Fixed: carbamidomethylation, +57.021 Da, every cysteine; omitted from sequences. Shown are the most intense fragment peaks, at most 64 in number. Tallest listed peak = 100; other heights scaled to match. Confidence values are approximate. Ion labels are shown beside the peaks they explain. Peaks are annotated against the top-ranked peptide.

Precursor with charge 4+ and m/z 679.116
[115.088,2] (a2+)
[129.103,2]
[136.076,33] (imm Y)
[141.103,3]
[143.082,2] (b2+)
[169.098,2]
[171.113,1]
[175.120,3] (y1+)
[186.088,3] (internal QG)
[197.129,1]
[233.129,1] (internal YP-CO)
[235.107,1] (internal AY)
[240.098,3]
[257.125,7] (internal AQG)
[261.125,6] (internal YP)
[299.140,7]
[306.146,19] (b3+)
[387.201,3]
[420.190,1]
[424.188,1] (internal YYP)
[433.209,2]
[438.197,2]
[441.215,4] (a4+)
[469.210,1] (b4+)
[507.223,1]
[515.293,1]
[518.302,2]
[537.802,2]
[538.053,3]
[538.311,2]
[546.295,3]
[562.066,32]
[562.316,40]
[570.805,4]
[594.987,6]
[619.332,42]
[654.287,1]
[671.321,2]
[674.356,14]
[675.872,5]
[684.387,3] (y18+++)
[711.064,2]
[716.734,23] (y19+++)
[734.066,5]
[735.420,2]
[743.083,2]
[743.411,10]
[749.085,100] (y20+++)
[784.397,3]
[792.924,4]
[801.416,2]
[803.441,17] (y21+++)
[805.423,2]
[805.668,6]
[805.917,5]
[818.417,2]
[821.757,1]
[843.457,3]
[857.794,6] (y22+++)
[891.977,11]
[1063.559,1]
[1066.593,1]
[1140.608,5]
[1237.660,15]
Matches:
1. AAYYPPSQIARLRPSPRWTAQGAR: probable
PTMs: none; Formula: C122H189N39O32; Theoretical neutral mass: 2712.4361 Da; Taxon: Homo sapiens; Residues the ladder does not order: S7-A23

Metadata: Organism of origin: Homo sapiens. Note that fragmentation was by HCD.